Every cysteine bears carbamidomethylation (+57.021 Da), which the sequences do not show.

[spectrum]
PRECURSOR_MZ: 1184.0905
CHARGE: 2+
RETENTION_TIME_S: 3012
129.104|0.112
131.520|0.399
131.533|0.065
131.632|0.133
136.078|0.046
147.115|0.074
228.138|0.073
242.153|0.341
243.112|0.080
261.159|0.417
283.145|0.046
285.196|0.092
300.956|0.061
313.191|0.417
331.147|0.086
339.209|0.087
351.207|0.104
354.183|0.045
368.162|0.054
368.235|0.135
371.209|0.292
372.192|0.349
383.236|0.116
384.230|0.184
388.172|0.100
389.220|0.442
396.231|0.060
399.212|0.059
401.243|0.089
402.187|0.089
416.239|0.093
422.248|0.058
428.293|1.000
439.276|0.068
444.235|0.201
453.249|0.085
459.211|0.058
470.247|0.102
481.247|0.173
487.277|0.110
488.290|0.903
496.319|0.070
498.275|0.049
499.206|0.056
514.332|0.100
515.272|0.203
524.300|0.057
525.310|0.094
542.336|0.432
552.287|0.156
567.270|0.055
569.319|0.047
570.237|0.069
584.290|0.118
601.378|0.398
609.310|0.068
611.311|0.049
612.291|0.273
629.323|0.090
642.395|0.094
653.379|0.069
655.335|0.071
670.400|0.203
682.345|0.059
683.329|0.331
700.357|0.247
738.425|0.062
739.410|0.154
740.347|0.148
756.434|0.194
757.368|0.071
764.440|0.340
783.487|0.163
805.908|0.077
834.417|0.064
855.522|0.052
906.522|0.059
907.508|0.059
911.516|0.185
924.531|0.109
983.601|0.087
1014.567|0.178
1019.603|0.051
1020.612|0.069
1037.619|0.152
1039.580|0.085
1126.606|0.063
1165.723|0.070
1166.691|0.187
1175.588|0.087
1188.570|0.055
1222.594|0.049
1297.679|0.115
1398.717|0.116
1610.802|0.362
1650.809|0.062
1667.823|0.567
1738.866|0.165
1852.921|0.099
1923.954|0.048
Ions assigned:
147.115  y1
261.159  y2
389.220  y3
488.290  y4
601.378  y5
764.440  y6
911.516  y7
1039.580  y8
1126.606  y9
1297.679  y11
1398.717  y12
1610.802  y14
805.908  y14++
1667.823  y15
834.417  y15++
1738.866  y16
1852.921  y17
1923.954  y18
242.153  b3
313.191  b4
444.235  b5
515.272  b6
629.323  b7
700.357  b8
757.368  b9
129.104  y1-H2O
371.209  y3-H2O
372.192  y3-NH3
1650.809  y15-NH3
611.311  b7-H2O
612.291  b7-NH3
682.345  b8-H2O
683.329  b8-NH3
740.347  b9-NH3
285.196  a4
416.239  a5
487.277  a6
1175.588  precursor-NH3++
228.138  int. VQ
243.112  int. QN
388.172  int. AMAN
552.287  int. QFYI
136.078  immonium Y
Putative peptide: GALAMANAGPDTNGSQFYIVQNK [firm, 99%]
PTMs: none
Calculated mass: 2366.1325 Da
Precursor error: +14.3 ppm
Explained intensity: 56%
Bond coverage: 18 of 22
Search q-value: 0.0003
Measured neutral mass: 2366.166 Da
Order not shown by the fragments: G1-L3, P10-D11, N13-G14

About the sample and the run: Conditions of this sample: material: bacterial cells; medium: meat simulation medium; time: exponential growth phase. The peptides come from proteins digested with trypsin. The fragmentation method was HCD, and the measurements were made on Q Exactive HF-X.